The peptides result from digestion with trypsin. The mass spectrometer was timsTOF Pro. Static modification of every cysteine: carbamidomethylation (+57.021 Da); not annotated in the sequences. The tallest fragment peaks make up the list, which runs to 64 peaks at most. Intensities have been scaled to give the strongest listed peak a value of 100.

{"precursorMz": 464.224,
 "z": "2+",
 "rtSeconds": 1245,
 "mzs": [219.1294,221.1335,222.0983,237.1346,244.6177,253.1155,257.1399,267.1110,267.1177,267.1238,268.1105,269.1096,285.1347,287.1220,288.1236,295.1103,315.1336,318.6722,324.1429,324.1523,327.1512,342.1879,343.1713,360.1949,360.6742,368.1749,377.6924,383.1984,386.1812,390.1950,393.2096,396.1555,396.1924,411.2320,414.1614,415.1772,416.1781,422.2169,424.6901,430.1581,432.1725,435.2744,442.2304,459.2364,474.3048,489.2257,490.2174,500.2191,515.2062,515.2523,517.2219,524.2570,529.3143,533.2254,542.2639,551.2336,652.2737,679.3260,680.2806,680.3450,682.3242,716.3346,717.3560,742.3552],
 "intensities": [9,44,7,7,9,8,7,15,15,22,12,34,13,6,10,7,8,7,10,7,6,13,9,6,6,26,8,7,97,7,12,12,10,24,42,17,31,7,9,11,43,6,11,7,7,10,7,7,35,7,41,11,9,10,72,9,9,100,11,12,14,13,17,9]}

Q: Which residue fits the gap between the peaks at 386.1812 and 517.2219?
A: The gap amounts to 131.0407; the matching residue is methionine (M) at residue mass 131.0405.

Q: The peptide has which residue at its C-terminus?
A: Lysine, written K.

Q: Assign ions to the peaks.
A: 411.23 [y(3)] | 542.26 [y(4)] | 679.33 [y(5)] | 386.18 [b(3)] | 517.22 [b(4)] | 680.28 [b(5)] | 393.21 [y(3)-18] | 524.26 [y(4)-18] | 368.17 [b(3)-18] | 489.23 [a(4)] | 396.16 [MYT internal] | 432.17 [HMY internal]

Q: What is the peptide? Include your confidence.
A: TFHMYTK (90%)

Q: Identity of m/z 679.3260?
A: Peak m/z 679.3260 -> y(5): the last 5 residues (HMYTK), charge 1+.

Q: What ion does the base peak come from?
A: m/z 679.3260 represents y(5), namely the last 5 residues (HMYTK), charge 1+.